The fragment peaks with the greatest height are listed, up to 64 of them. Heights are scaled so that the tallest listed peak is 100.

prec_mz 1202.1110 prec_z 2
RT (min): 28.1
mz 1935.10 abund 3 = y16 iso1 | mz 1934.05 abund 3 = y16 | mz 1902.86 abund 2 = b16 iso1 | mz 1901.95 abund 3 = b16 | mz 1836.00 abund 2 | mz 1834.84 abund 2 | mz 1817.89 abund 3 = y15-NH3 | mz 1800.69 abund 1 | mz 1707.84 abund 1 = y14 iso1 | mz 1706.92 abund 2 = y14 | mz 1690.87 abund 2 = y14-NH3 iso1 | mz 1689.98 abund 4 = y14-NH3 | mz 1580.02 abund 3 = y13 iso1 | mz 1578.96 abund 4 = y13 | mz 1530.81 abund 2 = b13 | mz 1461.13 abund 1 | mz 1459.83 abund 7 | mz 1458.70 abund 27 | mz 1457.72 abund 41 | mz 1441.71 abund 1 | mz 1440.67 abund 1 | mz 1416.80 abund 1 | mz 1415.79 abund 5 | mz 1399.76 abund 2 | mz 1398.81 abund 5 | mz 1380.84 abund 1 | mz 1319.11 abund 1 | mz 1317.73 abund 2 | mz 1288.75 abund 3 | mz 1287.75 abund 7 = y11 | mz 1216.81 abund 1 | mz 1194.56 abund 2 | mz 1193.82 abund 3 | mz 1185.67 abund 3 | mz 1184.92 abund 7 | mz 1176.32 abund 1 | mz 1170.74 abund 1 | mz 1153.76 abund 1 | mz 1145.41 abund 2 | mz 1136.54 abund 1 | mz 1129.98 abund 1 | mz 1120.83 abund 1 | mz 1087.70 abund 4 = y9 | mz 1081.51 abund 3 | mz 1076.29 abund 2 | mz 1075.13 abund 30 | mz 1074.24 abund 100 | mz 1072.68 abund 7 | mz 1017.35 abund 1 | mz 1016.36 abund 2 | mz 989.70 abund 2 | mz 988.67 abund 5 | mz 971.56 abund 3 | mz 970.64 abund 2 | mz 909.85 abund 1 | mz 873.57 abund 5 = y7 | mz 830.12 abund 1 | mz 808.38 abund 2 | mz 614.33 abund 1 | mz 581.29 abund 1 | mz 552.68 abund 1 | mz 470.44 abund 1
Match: NQQVVQQYQAEVDKQDEILK [99%]
Mods: none
Monoisotopic mass: 2402.2078 Da
Precursor error: -0.1 ppm
Backbone bonds with an ion: 7 of 19
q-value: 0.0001
Measured neutral mass: 2402.207 Da
Order not fixed by the main ion series: N1-V4, V5-Q6, Y8-Q9, A10-E11, V12-D13, K14-D16, E17-K20

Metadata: Species sampled: Eubacterium limosum. Sample conditions: strain: ATCC 8486; genome: CP019962.1; material: cells; treatment: gamma-butyrobetaine as growth substrate; dose: 50 mM; medium: defined anaerobic low salt medium. Digestion was done with trypsin. Analysis was carried out on Orbitrap Fusion. Fragment masses are of low resolution, good to about 0.5 m/z.